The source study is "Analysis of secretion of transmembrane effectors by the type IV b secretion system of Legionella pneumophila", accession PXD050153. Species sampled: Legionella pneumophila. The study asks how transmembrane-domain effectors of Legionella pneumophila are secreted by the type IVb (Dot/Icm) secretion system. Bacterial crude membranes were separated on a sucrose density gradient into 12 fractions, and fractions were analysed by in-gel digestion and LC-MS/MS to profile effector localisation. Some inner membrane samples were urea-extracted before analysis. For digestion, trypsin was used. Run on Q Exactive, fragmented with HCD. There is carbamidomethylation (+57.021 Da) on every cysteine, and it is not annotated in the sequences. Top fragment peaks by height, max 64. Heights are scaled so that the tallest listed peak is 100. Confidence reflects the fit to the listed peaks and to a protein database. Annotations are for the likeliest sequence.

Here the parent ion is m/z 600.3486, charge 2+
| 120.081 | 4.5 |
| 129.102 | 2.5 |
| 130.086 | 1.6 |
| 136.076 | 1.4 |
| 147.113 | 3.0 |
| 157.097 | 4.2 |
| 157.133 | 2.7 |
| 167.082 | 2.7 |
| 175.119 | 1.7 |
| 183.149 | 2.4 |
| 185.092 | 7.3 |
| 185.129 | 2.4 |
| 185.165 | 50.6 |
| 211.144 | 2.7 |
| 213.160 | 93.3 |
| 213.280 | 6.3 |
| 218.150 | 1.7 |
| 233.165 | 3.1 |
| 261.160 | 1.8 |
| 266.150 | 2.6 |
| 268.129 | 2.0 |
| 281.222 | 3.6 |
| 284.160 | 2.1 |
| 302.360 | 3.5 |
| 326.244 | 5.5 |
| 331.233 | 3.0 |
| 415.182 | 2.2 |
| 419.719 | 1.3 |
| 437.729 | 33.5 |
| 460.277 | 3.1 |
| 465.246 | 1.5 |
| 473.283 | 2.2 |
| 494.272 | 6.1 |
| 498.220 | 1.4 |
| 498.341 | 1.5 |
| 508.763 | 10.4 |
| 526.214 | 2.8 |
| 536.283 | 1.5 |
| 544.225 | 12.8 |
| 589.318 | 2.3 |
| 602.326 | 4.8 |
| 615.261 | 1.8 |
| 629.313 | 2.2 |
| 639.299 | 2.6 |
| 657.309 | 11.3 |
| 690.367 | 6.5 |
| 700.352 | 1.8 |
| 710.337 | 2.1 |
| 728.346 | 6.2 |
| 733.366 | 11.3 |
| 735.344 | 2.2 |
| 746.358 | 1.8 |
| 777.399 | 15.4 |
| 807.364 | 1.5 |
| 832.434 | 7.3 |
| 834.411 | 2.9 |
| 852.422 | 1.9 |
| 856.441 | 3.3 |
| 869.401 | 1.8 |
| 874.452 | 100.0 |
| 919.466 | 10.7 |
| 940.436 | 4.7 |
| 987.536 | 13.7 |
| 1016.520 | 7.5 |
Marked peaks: 129.102 -> y1-H2O+, 130.086 -> y1-NH3+, 147.113 -> y1+, 157.097 -> internal PS-CO, 157.133 -> internal IA-CO, 167.082 -> internal PS-H2O, 183.149 -> internal IP-CO, 185.092 -> internal PS, 185.129 -> internal IA, 185.165 -> a2+, 211.144 -> internal IP, 213.160 -> b2+, 218.150 -> y2+, 326.244 -> b3+, 331.233 -> y3+, 415.182 -> internal PSTE, 437.729 -> y8++, 460.277 -> y4+, 494.272 -> y9++, 544.225 -> internal PSTEE, 589.318 -> y5+, 657.309 -> internal PSTEEI, 690.367 -> y6+, 777.399 -> y7+, 856.441 -> y8-H2O+, 874.452 -> y8+, 987.536 -> y9+
Candidate: LVIPSTEEIAK (confidence 99%)
Elemental formula: C54H94N12O18
Share of listed intensity explained: 75%
Backbone bonds with an ion: 9 of 10
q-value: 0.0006
Neutral mass: 1198.683 Da